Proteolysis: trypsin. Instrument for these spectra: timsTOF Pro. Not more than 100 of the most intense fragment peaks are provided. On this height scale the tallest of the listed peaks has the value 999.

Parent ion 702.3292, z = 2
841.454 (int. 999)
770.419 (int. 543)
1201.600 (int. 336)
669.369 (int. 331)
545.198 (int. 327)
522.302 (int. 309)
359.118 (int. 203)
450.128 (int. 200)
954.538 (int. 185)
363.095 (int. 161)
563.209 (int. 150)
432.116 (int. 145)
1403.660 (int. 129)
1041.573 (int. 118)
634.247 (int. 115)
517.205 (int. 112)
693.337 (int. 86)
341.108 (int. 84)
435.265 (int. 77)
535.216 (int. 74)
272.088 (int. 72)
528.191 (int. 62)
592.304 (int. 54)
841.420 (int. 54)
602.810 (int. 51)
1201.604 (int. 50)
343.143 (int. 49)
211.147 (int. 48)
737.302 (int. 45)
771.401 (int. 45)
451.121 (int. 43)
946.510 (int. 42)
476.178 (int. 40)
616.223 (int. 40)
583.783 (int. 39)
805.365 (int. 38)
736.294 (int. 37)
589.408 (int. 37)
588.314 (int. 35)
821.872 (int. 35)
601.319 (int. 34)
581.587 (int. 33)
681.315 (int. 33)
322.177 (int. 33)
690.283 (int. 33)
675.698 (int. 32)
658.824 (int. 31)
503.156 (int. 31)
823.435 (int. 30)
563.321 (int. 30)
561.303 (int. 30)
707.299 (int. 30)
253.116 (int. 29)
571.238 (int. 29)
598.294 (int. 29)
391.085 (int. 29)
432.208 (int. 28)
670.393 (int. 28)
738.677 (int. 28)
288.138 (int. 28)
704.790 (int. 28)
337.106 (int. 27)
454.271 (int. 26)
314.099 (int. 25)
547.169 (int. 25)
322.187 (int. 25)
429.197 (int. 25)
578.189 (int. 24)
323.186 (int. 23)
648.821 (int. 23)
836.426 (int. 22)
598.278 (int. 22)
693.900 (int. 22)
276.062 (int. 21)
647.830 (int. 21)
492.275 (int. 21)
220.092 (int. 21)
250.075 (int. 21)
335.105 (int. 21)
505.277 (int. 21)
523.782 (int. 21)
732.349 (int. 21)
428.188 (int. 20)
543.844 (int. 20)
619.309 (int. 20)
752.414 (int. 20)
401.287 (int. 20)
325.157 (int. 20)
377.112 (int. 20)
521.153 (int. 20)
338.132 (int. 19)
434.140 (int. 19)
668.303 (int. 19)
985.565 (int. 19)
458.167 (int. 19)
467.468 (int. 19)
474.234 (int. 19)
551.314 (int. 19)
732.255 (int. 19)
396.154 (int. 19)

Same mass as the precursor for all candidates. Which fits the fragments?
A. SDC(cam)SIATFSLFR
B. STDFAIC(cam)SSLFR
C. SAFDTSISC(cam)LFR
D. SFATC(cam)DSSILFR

Answer: A
Matched b and y ions: 14 for A, 4 for B, 3 for C and 3 for D.

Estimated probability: 90%
Fragment assignments:
322.187  y2
435.265  y3
522.302  y4
669.369  y5
770.419  y6
841.454  y7
954.538  y8
1041.573  y9
1201.604  y10
658.824  y11^2
363.095  b3
450.128  b4
563.209  b5
634.247  b6
505.277  y4-NH3
752.414  y6-H2O
823.435  y7-H2O
592.304  y10-H2O^2
432.116  b4-H2O
545.198  b5-H2O
335.105  a3
535.216  a5
1403.660  precursor
276.062  internal DC(cam)
476.178  internal DC(cam)SI